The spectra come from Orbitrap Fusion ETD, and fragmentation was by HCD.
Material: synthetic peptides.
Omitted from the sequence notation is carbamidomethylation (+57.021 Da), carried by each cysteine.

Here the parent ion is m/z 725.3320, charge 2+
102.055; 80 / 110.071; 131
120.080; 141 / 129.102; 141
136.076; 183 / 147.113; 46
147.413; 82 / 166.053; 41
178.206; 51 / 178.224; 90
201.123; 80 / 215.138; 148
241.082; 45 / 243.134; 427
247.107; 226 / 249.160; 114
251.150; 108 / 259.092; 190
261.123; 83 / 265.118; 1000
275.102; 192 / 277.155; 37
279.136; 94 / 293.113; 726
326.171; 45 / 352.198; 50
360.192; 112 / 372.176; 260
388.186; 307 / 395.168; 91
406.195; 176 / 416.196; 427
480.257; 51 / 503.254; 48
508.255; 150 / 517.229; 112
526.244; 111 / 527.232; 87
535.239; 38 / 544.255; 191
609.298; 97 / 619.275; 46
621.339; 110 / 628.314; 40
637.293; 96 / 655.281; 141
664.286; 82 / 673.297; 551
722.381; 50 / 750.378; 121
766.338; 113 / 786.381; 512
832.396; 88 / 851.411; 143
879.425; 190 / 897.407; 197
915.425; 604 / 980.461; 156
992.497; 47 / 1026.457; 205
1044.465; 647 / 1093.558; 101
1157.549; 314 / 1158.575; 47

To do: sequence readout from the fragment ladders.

A neutral mass of 1448.649 Da follows from the precursor at m/z 725.3320 with charge 2+.

y series, reading in from the C-terminus, initial value water plus a proton (19.018):
y1 166.053: +147.035 = M(+15.99)
y2 279.136: +113.083 = L/I
y3 416.196: +137.060 = H
y4 544.255: +128.059 = Q
y5 673.297: +129.042 = E
y6 786.381: +113.084 = L/I
y7 915.425: +129.044 = E
y8 1044.465: +129.040 = E
y9 1157.549: +113.084 = L/I
Going from the last y ion to the whole peptide (MH+): 292.11 = tentatively E + Y, order unknown

b series, read from the N-terminus, starting from a proton (1.007):
b2 293.113: +292.106 = tentatively E + Y, order unknown
b3 406.195: +113.082 = L/I
b4 535.239: +129.044 = E
b5 664.286: +129.047 = E

These singly charged ions give only part of the sequence: {292.106}LEELEQHLM(+15.99). L = Leu or Ile.

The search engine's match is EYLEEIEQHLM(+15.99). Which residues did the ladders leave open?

- EY: calculated 292.106, observed 292.106
Peptide mass: 1448.649 Da (calculated).

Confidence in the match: 99%
Marked peaks:
166.053 y1
279.136 y2
416.196 y3
544.255 y4
673.297 y5
786.381 y6
915.425 y7
1044.465 y8
1157.549 y9
293.113 b2
406.195 b3
535.239 b4
664.286 b5
215.138 y2-CH4SO
261.123 y2-H2O
352.198 y3-CH4SO
480.257 y4-CH4SO
526.244 y4-H2O
527.232 y4-NH3
609.298 y5-CH4SO
655.281 y5-H2O
722.381 y6-CH4SO
897.407 y7-H2O
980.461 y8-CH4SO
1026.457 y8-H2O
1093.558 y9-CH4SO
275.102 b2-H2O
388.186 b3-H2O
517.229 b4-H2O
102.055 a1
265.118 a2
241.082 internal EE-H2O
243.134 internal LE
249.160 internal YL-CO
251.150 internal HL
259.092 internal EE
277.155 internal YL
372.176 internal LEE
395.168 internal EQH
508.255 internal IEQH
110.071 imm(H)
136.076 imm(Y)